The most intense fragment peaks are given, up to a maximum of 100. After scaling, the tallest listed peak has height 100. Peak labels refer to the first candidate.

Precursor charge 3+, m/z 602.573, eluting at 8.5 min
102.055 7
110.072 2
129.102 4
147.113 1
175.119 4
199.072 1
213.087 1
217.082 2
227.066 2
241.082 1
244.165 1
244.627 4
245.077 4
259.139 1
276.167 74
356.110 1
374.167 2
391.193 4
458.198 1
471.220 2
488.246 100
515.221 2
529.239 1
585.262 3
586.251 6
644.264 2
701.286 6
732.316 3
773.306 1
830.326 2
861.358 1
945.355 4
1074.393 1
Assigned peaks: 175.119 [y1 +R]; 276.167 [y2 +T]; 391.193 [y3 +D]; 488.246 [y4 +P]; 244.627 [y4++]; 732.316 [y6 +ED]; 861.358 [y7 +E]; 515.221 [b4]; 701.286 [b6 +AD]; 830.326 [b7 +E]; 945.355 [b8 +D]; 1074.393 [b9 +E]; 259.139 [y2-NH3]; 374.167 [y3-NH3]; 471.220 [y4-NH3]; 585.262 [y5-H2O]; 199.072 [internal-DT-H2O]; 213.087 [internal-DP]; 217.082 [internal-DT]; 227.066 [internal-DE-H2O]; 245.077 [internal-DE]; 458.198 [internal-RDDA]; 102.055 [E immonium]
Proposed peptides:
- (+57.02)-ARDDADEDEEDPDTR: 0.25
- ARDDADE(+57.02)DEEDPDTR: 0.20
- ARDDAD(+57.02)EDEEDPDTR: 0.10
- ARDDADED(+57.02)EEDPDTR: 0.05
Neutral mass: 1804.697 Da

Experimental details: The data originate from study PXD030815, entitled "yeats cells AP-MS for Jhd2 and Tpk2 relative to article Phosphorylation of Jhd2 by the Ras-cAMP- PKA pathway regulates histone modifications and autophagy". The sample comes from Saccharomyces cerevisiae. The sample: material: affinity-purified protein complexes from cell lysate; medium: YPD rich medium; time: grown to OD600 1.0; extract: anti-FLAG or IgG bead affinity purification, on-bead trypsin digest. The protein sample was treated with trypsin for digestion. Precursors were fragmented using HCD; instrument: Q Exactive HF.